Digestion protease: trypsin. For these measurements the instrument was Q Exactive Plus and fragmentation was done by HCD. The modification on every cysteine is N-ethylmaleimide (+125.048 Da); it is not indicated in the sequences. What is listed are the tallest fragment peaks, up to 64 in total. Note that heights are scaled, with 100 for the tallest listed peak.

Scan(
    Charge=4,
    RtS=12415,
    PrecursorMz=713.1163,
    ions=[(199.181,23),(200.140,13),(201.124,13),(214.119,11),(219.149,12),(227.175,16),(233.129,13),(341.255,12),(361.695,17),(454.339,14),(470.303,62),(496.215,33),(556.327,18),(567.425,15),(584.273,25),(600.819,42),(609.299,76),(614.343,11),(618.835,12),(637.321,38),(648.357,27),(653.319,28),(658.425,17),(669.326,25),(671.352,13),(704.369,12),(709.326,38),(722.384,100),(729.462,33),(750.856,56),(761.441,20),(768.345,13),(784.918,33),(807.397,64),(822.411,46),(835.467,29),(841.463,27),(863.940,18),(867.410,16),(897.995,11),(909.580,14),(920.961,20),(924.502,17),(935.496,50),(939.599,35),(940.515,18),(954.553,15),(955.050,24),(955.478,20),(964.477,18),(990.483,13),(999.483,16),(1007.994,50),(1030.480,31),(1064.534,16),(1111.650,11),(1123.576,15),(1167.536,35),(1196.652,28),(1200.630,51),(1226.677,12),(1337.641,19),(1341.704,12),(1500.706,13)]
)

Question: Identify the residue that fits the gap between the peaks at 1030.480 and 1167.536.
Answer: gap=137.056; residue=histidine (H); residue mass=137.059

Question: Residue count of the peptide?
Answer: 23 residues long.

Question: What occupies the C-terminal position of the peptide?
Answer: Arginine (R)

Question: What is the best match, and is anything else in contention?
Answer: HTQEILISSNILYGIHYVDLHCR (near certain)

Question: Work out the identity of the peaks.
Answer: 199.181 -> IL-CO internal, 201.124 -> IS internal, 227.175 -> IL internal, 361.695 -> b6++, 496.215 -> b4+, 584.273 -> y8++, 609.299 -> b5+, 618.835 -> b11++, 653.319 -> y4+, 669.326 -> y10++, 704.369 -> b6-H2O+, 722.384 -> b6+, 750.856 -> y11++, 768.345 -> y5+, 807.397 -> y12++, 835.467 -> b7+, 863.940 -> y13++, 867.410 -> y6+, 920.961 -> y14++, 955.478 -> y15-H2O++, 964.477 -> y15++, 999.483 -> y16-NH3++, 1007.994 -> y16++, 1030.480 -> y7+, 1064.534 -> y17++, 1123.576 -> b10+, 1167.536 -> y8+, 1337.641 -> y10+, 1500.706 -> y11+

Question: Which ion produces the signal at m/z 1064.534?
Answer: m/z 1064.534 represents y17++, namely the last 17 residues (ISSNILYGIHYVDLHCR), charge 2+.

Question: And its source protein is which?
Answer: RH02355p (CG31037, Q6NNE1), residues 541 to 563; the same sequence is also encoded elsewhere (other genes: 1).

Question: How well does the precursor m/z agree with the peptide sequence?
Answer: The error is +1.1 ppm relative to the theoretical m/z of 713.1155.

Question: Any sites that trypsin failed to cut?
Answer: Missed sites: 0.